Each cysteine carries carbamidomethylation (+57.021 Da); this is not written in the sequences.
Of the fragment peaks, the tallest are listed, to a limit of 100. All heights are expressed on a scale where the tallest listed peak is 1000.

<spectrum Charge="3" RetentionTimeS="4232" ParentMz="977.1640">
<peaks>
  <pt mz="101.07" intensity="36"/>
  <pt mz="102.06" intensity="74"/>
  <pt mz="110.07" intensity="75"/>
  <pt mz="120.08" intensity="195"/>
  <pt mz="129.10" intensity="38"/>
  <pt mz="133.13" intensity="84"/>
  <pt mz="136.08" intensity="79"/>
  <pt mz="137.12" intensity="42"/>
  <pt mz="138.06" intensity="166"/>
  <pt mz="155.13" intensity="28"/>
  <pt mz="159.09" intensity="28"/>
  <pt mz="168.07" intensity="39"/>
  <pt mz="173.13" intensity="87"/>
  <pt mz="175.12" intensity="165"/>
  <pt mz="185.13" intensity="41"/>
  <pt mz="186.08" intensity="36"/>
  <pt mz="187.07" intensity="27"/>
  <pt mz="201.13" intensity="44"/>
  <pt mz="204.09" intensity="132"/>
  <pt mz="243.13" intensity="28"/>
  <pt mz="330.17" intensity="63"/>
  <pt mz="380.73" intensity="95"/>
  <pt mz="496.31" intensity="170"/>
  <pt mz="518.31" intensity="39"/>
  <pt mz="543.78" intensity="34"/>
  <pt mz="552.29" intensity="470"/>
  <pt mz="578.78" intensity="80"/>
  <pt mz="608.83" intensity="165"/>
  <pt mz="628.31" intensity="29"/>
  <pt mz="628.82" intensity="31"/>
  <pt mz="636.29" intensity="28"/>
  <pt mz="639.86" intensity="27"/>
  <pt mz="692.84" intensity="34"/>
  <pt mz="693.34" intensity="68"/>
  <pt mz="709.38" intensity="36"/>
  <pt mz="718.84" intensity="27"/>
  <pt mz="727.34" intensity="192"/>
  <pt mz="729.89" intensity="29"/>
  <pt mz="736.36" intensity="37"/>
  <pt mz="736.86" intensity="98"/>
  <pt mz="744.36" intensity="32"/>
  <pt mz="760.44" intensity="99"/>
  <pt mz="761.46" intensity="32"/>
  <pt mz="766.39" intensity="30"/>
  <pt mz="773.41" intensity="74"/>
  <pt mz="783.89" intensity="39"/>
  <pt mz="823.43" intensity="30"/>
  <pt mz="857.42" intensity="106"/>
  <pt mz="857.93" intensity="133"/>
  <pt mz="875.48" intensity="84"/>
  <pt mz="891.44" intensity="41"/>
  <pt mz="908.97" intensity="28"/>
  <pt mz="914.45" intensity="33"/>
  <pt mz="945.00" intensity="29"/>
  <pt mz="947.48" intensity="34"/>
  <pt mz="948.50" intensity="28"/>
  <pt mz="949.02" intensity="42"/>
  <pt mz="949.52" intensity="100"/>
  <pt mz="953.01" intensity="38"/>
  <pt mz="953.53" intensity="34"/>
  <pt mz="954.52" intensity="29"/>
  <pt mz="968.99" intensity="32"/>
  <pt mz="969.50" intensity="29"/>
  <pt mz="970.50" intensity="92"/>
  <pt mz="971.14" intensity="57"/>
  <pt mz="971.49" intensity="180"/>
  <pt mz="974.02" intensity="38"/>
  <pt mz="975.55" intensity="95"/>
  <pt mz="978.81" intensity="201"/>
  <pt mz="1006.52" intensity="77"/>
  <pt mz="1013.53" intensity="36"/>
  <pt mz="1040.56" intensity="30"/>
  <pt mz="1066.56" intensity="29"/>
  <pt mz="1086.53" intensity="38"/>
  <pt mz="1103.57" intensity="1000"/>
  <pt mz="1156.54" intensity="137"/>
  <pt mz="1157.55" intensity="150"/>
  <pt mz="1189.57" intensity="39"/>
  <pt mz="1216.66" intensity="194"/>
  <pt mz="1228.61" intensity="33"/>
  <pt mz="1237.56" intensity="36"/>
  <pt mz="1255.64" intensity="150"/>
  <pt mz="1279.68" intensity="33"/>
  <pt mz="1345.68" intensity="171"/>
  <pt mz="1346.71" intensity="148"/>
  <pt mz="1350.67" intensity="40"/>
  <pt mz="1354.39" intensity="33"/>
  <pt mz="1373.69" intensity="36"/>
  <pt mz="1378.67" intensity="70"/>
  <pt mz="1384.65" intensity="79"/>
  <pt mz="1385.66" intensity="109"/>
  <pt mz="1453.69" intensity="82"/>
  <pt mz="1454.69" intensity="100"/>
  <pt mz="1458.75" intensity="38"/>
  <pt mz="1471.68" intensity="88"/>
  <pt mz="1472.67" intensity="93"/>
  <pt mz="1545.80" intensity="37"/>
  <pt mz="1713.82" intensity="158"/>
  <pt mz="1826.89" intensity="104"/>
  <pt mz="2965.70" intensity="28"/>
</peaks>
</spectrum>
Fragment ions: 175.12 = y1 +R, 518.31 = y4 +TNK, 760.44 = y6 +NK, 380.73 = y6²⁺, 875.48 = y7 +D, 1006.52 = y8 +M, 1103.57 = y9 +P, 552.29 = y9²⁺, 1216.66 = y10 +L, 608.83 = y10²⁺, 1345.68 = y11 +E, 1458.75 = y12 +I, 729.89 = y12²⁺, 1545.80 = y13 +S, 773.41 = y13²⁺, 709.38 = b5, 766.39 = b6 +G, 823.43 = b7 +G, 970.50 = b8 +F, 1156.54 = b10 +GE, 578.78 = b10²⁺, 1255.64 = b11 +V, 628.31 = b11²⁺, 1384.65 = b12 +E, 692.84 = b12²⁺, 1471.68 = b13 +S, 736.36 = b13²⁺, 1713.82 = b15 +IE, 857.42 = b15²⁺, 1826.89 = b16 +L, 1086.53 = y9-NH3, 543.78 = y9-NH3²⁺, 1453.69 = b13-H2O, 1454.69 = b13-NH3, 727.34 = b13-H2O²⁺, 783.89 = b14-H2O²⁺, 971.14 = precursor-H2O³⁺, 971.49 = precursor-NH3³⁺, 173.13 = int SI-CO, 187.07 = int GE, 201.13 = int SI, 243.13 = int IE, 330.17 = int ESI, 102.06 = imm E, 120.08 = imm F, 136.08 = imm Y, 857.93 = b15²⁺ iso1, 1385.66 = b12 iso1
Peptide candidates: {"IREYFGGFGEVESIELPMDNKTNKR": "99%"}
PTMs: none
Molecular formula: C129H201N35O41S
Precursor error: +8.9 ppm
Intensity explained: 65%
Protein's organism: Homo sapiens
Observed mass: 2928.470 Da
Order taken from the database: I1-F5, G9-E10, N20-K21, T22-K24

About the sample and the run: The sample comes from Homo sapiens. The sample: extract: whole proteome; method: triplex SILAC (light/medium/heavy), basic reversed-phase fractionation, Q Exactive; silac mix: light DMSO, medium lenalidomide 1 uM, heavy lenalidomide 10 uM; fraction: 20. The protease here was trypsin. MS2 fragmentation method: HCD.